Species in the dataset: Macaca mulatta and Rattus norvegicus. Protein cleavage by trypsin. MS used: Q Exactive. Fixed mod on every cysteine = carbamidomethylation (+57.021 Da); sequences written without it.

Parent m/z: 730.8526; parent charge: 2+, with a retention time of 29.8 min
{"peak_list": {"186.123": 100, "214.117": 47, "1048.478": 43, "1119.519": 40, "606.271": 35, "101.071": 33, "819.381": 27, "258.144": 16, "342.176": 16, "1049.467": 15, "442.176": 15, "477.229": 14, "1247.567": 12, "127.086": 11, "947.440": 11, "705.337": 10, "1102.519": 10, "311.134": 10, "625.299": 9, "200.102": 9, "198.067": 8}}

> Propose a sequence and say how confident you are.
NVQATQNVESDQK (very strong)

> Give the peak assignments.
a2	186.123
b2	214.117
y9	1048.478
y10	1119.519
y5	606.271
imm Q	101.071
y7	819.381
y2-NH3	258.144
b3	342.176
y4	477.229
y11	1247.567
y8	947.440
y6	705.337
b6-NH3	625.299
internal QA	200.102

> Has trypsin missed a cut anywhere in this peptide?
The peptide contains none.